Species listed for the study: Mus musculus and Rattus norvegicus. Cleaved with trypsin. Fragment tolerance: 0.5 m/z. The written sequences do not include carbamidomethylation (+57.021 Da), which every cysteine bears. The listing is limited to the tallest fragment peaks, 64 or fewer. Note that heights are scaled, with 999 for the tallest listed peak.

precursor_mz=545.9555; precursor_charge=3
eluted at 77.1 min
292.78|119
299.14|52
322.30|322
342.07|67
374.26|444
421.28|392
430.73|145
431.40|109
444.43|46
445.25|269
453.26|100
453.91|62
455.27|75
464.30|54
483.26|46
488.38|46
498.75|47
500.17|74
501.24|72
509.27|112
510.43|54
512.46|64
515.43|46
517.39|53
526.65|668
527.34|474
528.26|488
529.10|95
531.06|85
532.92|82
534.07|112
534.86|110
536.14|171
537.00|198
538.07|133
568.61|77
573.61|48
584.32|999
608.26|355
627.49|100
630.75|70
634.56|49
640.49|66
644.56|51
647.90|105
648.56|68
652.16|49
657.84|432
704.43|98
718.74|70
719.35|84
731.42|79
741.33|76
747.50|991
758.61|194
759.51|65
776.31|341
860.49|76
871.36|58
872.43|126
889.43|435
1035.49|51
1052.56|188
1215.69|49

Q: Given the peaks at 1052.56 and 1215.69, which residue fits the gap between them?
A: With a residue mass of 163.06, tyrosine (Y) matches the gap of 163.13.

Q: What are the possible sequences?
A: NNLLASYIYYVFR (prob. 0.99)

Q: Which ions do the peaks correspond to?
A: {"y4": 584.32, "y5": 747.50, "b9^2": 526.65, "y5^2": 374.26, "b8": 889.43, "b11^2": 657.84, "y3": 421.28, "b10^2": 608.26, "b7": 776.31, "y2": 322.30, "b8^2": 445.25, "b9": 1052.56, "y6^2": 430.73, "b8-17": 872.43, "y4^2": 292.78, "b5-17": 509.27, "y10^2": 647.90, "y11^2": 704.43, "b12^2": 731.42, "y6": 860.49, "b4": 455.27, "b3": 342.07, "y7^2": 512.46, "b9-17": 1035.49, "b10": 1215.69}

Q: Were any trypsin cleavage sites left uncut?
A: No.

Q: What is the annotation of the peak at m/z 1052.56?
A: The ion observed at m/z 1052.56 is b9. It represents the first 9 residues (NNLLASYIY), charge 1+.

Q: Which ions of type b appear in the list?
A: b3, b4, b7, b8, b9, b10, b11 and b12.

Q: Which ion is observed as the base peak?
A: That peak, m/z 584.32, is y4: the last 4 residues (YVFR), charge 1+.